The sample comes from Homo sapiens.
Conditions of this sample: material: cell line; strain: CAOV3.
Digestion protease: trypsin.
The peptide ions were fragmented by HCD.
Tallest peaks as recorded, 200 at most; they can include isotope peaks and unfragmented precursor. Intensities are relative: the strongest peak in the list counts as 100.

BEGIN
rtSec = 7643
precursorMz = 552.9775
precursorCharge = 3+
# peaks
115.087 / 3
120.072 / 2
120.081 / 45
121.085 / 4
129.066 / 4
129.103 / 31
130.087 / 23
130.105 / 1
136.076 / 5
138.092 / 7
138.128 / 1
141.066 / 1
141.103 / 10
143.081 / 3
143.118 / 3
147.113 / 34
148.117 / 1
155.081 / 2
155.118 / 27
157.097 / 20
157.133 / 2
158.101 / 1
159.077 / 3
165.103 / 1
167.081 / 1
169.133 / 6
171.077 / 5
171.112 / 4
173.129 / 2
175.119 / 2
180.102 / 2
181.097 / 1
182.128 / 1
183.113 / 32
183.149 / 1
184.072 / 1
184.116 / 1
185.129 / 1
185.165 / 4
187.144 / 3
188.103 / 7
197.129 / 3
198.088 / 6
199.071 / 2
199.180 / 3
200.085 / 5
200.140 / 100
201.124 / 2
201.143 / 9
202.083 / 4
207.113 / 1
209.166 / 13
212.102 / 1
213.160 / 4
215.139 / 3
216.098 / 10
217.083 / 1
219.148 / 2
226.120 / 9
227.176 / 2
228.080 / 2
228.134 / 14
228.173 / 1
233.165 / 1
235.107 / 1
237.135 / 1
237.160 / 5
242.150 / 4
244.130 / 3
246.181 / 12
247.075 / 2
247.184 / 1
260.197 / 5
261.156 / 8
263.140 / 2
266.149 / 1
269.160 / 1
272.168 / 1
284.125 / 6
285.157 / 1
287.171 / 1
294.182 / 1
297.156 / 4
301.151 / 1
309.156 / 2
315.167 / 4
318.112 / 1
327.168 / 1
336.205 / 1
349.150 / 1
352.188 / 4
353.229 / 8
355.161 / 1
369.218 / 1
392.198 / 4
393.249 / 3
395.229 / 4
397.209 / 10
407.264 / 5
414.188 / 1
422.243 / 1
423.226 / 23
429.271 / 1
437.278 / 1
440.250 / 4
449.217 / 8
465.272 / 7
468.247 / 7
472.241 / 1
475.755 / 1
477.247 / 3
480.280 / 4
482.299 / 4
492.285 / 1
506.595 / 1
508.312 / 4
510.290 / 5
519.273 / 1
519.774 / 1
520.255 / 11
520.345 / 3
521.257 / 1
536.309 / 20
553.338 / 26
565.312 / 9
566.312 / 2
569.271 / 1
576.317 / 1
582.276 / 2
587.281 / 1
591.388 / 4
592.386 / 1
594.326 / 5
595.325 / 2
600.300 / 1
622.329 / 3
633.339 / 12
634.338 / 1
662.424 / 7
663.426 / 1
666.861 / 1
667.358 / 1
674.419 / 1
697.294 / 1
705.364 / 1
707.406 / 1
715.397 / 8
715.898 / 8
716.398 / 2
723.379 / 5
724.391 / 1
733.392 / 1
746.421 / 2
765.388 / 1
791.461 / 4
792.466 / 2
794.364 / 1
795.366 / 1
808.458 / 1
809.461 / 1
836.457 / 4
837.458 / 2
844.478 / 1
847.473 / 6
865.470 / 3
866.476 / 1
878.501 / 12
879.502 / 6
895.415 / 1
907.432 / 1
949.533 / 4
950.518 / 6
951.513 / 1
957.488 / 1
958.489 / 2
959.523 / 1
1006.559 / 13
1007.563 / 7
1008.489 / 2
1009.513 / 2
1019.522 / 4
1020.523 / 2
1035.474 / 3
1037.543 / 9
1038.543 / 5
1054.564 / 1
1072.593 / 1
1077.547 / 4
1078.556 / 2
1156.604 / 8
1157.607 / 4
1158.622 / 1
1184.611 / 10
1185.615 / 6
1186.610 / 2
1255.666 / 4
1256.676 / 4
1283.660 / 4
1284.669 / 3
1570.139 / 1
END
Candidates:
- NLPVRPDGTLNSFVK [99%]
Modified residues: none; Formula: C74H121N21O22; Bond coverage: 11 of 14; Source protein: Synaptotagmin-like protein 3 (SYTL3, Q4VX76); Location: 491-505; Protein's organism: Homo sapiens; Precursor neutral mass: 1655.911 Da
Matched peaks: immonium F (120.081); immonium F isotope (121.085); y1-H2O+ (129.103); y1-NH3+ (130.087); y1-H2O+ isotope (130.105); y1+ (147.113); y1+ isotope (148.117); y3++ (197.129); a2+ (200.140); a2+ isotope (201.143); b2+ (228.134); y2-H2O+ (228.173); y2+ (246.181); y2+ isotope (247.184); internal-NSF (349.150); internal-PVR (353.229); y3+ (393.249); b9++ (475.755); y4+ (480.280); internal-PVRPD (565.312); internal-PVRPD isotope (566.312); y5-H2O+ (576.317); y5+ (594.326); y5+ isotope (595.325); internal-PVRPDG (622.329); y12++ (666.861); y12++ isotope (667.358); y6+ (707.406); y13++ (715.397); y13++ isotope (715.898); y13++ 2nd isotope (716.398); y7+ (808.458); y7+ isotope (809.461); y8-H2O+ (847.473); y8+ (865.470); y8+ isotope (866.476); b9+ (950.518); b9+ isotope (951.513); y10+ (1077.547); y10+ isotope (1078.556)
Probably mixed in: NTVANSPQTLLAGMNK (3+, m/z 553.62): b2+ (216.098); y2+ (261.156); b3+ (315.167); y3+ (392.198); y4+ (449.217); y5+ (520.255); b6+ (587.281); y6+ (633.339); y7+ (746.421)